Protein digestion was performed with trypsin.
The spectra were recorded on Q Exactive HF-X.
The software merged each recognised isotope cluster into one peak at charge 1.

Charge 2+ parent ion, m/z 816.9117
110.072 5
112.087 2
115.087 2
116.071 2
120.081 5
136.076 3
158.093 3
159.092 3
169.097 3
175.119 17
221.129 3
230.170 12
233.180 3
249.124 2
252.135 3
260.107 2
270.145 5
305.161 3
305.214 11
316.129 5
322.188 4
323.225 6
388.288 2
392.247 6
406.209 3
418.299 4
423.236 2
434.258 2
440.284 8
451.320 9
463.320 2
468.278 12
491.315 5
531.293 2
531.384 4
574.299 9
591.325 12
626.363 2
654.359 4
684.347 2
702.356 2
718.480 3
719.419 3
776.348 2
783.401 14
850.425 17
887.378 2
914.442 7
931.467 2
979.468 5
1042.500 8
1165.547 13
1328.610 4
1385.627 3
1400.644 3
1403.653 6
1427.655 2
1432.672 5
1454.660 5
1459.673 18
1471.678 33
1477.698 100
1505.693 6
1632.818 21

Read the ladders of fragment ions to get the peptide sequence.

From precursor m/z 816.9117 and charge 2+, the neutral mass comes to 1631.809 Da.

y series read C-terminus first; origin at water plus a proton (19.018):
y1 175.119: +156.101 = R
y2 322.188: +147.069 = F
y3 423.236: +101.048 = T
y5 591.325: +168.089 = a gap (could be A + P, in either order)
y7 850.425: +259.100 = a gap (could be C + R, or M + Q, in either order)
y8 979.468: +129.043 = E
y9 1165.547: +186.079 = W
Between the last y ion and the whole peptide (MH+): 467.27 = Y with the terminal +304.21

b ladder as read from the N-terminus, with a proton (1.007) as the base:
b1 468.278: +467.271 = Y with the terminal +304.21
b2 654.359: +186.081 = W
b3 783.401: +129.042 = E
b4 914.442: +131.041 = M
b5 1042.500: +128.058 = Q

Together the steps give (tmtpro)-YWEMQ[168.089]TFR, with each open stretch written as its mass.

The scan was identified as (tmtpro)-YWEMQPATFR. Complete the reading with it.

168.089: PA, 168.090 by calculation
The peptide's calculated mass is 1631.809 Da.

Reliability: 99%
Assigned peaks:
| m/z | ion |
|---|---|
| 112.09 | immonium R-NH3 |
| 120.08 | immonium F |
| 136.08 | immonium Y |
| 158.09 | y1-NH3 |
| 159.09 | immonium W |
| 175.12 | y1 |
| 252.14 | int. PAT-H2O |
| 270.15 | int. PAT |
| 305.16 | y2-NH3 |
| 305.21 | whole tag |
| 322.19 | y2 |
| 406.21 | y3-NH3 |
| 423.24 | y3 |
| 440.28 | a1 |
| 468.28 | b1 |
| 574.30 | y5-NH3 |
| 591.33 | y5 |
| 626.36 | a2 |
| 654.36 | b2 |
| 702.36 | y6-NH3 |
| 783.40 | b3 |
| 850.43 | y7 |
| 914.44 | b4 |
| 979.47 | y8 |
| 1042.50 | b5 |
| 1165.55 | y9 |
| 1632.82 | prec |